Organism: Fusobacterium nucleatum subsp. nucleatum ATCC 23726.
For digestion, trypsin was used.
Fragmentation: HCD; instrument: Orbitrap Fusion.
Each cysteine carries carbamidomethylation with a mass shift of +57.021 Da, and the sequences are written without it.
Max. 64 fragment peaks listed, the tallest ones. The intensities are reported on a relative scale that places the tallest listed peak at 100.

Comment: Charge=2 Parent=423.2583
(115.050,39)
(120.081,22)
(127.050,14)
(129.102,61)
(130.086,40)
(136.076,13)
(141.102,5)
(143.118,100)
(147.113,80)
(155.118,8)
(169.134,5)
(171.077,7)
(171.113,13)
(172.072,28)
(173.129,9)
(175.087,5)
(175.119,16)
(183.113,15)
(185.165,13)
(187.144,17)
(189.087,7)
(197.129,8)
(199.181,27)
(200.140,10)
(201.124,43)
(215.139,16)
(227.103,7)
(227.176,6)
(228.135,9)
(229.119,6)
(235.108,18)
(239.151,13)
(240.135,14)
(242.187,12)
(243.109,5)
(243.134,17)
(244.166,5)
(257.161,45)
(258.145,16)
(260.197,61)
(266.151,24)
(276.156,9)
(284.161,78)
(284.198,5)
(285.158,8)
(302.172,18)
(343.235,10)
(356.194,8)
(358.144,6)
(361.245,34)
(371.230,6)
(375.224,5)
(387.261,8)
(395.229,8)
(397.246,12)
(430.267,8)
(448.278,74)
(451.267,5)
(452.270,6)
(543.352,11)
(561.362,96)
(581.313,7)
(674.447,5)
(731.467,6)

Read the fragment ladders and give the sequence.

The precursor appears at m/z 423.2583 with charge 2+; its neutral mass is 844.502 Da.

From a start of water plus a proton (19.018), the y ions read from the C-terminal end:
y1 147.113: +128.095 = K
y2 260.197: +113.084 = L/I
y3 361.245: +101.048 = T
y4 448.278: +87.033 = S
y5 561.362: +113.084 = L/I
y6 674.447: +113.085 = L/I
y7 731.467: +57.020 = G
Gap between the last y ion and the whole peptide (MH+): 114.04 = a gap consistent with N, or G + G

From a start of one proton (1.007), the b ions read from the N-terminal end:
b? 115.050: +114.043 = a gap consistent with N, or G + G
b? 172.072: +57.022 = G
b? 285.158: +113.086 = L/I

Combined: [gap 114.043]GLLSTLK. These steps give only the mass of each gap. I and L are not distinguished.

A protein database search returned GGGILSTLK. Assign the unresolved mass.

The gap of 114.043 is GG, calculated 114.043.
The whole peptide comes to 844.502 Da, against 844.502 measured.

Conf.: 0.99
Matched peaks: 147.11 = y1 | 260.20 = y2 | 361.25 = y3 | 448.28 = y4 | 561.36 = y5 | 674.45 = y6 | 731.47 = y7 | 115.05 = b2 | 172.07 = b3 | 285.16 = b4 | 129.10 = y1-H2O | 130.09 = y1-NH3 | 242.19 = y2-H2O | 343.24 = y3-H2O | 430.27 = y4-H2O | 543.35 = y5-H2O | 257.16 = a4 | 228.14 = internal-GGI | 284.16 = internal-LST-H2O | 284.20 = internal-GIL | 302.17 = internal-LST | 371.23 = internal-GILS